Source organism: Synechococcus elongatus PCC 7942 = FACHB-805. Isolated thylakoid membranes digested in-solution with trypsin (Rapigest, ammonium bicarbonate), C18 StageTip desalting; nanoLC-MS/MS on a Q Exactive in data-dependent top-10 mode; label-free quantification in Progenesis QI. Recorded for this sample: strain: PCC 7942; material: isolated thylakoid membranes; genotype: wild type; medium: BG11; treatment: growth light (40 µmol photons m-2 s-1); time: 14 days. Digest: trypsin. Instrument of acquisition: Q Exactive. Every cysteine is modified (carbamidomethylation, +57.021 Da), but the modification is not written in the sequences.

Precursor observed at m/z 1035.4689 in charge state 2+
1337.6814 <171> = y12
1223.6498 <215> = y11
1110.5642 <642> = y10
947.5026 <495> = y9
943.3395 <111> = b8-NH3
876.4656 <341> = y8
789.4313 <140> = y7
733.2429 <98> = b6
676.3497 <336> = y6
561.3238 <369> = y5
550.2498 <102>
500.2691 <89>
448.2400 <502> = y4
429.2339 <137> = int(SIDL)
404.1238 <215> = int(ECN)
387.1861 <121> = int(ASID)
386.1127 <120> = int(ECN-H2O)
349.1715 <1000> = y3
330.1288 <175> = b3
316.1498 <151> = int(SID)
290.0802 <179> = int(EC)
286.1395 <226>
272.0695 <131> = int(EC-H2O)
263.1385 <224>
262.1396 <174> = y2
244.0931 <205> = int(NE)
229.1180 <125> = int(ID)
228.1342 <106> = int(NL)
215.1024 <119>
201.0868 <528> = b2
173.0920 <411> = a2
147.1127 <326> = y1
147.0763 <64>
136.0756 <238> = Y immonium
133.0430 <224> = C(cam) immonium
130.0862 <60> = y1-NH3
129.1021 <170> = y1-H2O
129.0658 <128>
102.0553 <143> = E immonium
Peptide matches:
- AEECNENLYASIDLVSDK (confidence 99%)
Error: -1.3 ppm; Cleavages seen: 14 of 17; Measured neutral mass: 2068.923 Da; Order taken from the database: A1-E2, C4-E6